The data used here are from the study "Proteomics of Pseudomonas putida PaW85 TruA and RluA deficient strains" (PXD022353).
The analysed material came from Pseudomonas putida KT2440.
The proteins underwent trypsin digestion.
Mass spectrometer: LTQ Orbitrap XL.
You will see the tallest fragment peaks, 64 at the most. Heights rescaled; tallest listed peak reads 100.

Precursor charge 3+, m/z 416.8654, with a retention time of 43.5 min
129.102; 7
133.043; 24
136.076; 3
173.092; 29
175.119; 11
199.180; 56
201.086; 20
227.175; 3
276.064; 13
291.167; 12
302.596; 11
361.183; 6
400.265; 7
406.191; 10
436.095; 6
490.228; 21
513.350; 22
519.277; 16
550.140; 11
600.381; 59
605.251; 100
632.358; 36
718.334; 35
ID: C[Carbamidomethyl]DC[Carbamidomethyl]NVSIRPK (prob. 0.99)
PTMs: carbamidomethylation on C1 and carbamidomethylation on C3; Theoretical neutral mass: 1247.5751 Da; Error: -0.6 ppm; Backbone bonds with an ion: 6 of 9; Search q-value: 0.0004; Source protein: Aspartyl/glutamyl-tRNA(Asn/Gln) amidotransferase subunit B (gatB, Q88PC0); Location: 194-203; Species: Pseudomonas putida; Neutral mass: 1247.574 Da; Stretches of unproven order: C1-D2, R8-K10
Labelled peaks: y1-H2O+ (129.102), a1+ (133.043), b2+ (276.064), y3+ (400.265), b3+ (436.095), y4+ (513.350), b4+ (550.140), y5+ (600.381)